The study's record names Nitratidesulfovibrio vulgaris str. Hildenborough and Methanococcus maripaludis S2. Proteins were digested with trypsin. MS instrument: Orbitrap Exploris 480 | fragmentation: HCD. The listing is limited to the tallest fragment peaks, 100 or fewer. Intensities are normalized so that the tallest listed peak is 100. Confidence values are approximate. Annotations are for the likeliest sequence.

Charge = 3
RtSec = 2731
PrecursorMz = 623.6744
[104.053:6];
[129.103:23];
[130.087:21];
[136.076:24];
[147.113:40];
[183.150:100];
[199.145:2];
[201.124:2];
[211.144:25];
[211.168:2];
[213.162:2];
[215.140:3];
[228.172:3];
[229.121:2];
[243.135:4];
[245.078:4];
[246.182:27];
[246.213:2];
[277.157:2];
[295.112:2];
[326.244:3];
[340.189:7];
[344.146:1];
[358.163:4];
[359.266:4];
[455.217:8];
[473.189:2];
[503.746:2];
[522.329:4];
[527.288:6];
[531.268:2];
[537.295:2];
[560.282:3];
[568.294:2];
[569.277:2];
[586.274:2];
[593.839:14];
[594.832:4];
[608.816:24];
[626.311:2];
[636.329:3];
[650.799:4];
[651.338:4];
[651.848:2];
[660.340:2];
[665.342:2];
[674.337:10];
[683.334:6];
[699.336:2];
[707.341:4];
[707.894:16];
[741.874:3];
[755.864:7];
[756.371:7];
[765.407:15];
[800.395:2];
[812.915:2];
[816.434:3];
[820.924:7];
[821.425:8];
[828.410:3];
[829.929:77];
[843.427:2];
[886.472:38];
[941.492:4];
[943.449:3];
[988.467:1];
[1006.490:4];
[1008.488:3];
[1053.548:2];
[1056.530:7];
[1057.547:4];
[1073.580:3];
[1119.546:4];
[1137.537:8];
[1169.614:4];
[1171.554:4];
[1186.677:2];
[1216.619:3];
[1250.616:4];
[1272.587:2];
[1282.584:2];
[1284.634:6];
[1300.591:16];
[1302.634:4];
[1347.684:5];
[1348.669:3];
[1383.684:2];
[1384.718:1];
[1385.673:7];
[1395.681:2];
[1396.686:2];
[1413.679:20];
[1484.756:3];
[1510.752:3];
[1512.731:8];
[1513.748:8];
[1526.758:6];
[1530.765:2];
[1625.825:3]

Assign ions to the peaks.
{"M immonium": 104.053, "y1-H2O": 129.103, "y1-NH3": 130.087, "Y immonium": 136.076, "y1": 147.113, "a2": 183.150, "internal-DL-CO": 201.124, "b2": 211.144, "internal-LV": 213.162, "internal-LT": 215.140, "y2-H2O": 228.172, "internal-DL": 229.121, "internal-IE": 243.135, "internal-ED": 245.078, "y2": 246.182, "internal-YL": 277.157, "internal-YM": 295.112, "b3": 340.189, "internal-DLD": 344.146, "internal-IED": 358.163, "y3": 359.266, "b4": 455.217, "internal-EDLD": 473.189, "y4": 522.329, "b9++": 527.288, "y8++": 537.295, "b5": 568.294, "y9++": 593.839, "b10++": 608.816, "b11-H2O++": 665.342, "b11++": 674.337, "b6": 683.334, "y11++": 707.894, "b12++": 755.864, "b12++ isotope": 756.371, "y12++": 765.407, "y6": 816.434, "y13-H2O++": 820.924, "y13-NH3++": 821.425, "y13++": 829.929, "y14++": 886.472, "b9": 1053.548, "y8": 1073.580, "y9": 1186.677, "b10": 1216.619, "b11": 1347.684, "b12": 1510.752}

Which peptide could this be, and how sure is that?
{"PIEDLDLTRYMYLVK": 0.90}

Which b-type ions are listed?
b2, b3, b4, b5, b6, b9, b10, b11 and b12.